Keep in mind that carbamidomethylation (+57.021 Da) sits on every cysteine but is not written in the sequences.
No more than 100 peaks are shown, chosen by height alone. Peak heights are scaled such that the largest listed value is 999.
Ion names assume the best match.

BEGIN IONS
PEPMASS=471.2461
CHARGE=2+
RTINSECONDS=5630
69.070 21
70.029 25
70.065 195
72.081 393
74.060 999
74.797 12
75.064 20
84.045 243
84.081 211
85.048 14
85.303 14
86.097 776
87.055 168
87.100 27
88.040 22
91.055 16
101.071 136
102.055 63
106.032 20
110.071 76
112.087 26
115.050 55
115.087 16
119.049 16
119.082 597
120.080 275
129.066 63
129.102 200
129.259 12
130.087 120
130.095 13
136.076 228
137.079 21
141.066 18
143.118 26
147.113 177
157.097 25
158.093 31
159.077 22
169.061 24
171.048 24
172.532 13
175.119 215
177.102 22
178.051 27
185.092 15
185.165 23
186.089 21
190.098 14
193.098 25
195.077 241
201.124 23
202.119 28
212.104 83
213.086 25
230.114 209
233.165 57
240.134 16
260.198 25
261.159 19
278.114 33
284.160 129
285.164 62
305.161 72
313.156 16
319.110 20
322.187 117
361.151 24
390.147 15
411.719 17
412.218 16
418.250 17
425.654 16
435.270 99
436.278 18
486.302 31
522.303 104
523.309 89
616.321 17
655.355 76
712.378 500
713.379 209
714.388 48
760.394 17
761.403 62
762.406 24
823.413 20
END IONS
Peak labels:
m/z 175.119: y1 +R
m/z 322.187: y2 +F
m/z 435.270: y3 +I
m/z 655.355: y5 +GY
m/z 712.378: y6 +G
m/z 230.114: b2 +TQ
m/z 158.093: y1-NH3
m/z 305.161: y2-NH3
m/z 823.413: y7-NH3
m/z 212.104: b2-H2O
m/z 213.086: b2-NH3
m/z 74.060: a1
m/z 202.119: a2
m/z 87.055: GG-CO internal
m/z 115.050: GG internal
m/z 186.089: QG internal
m/z 233.165: IF-CO internal
m/z 261.159: IF internal
m/z 278.114: GGY internal
m/z 84.045: imm Q-NH3
m/z 86.097: imm L/I
m/z 101.071: imm Q
m/z 112.087: imm R-NH3
m/z 120.080: imm F
m/z 136.076: imm Y
m/z 75.064: a1 13C
m/z 85.048: imm Q-NH3 13C
m/z 87.100: imm L/I 13C
m/z 137.079: imm Y 13C
m/z 436.278: y3 13C
m/z 713.379: y6 13C
m/z 714.388: y6 13C2
ID: TQGGYIFR, 98%
Mods: none | Chemical formula: C43H64N12O12 | Monoisotopic mass: 940.4767 Da | Mass error: +1.0 ppm | Share of listed intensity explained: 58% | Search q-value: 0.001 | Observed mass: 940.478 Da

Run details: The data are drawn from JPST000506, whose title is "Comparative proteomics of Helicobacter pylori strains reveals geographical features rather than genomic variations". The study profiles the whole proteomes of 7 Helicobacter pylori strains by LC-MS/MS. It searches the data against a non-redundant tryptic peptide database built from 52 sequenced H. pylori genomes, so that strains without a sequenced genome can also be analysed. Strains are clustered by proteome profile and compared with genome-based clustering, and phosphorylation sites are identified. Experimental condition: organism: Helicobacter pylori. Digestion enzyme: trypsin.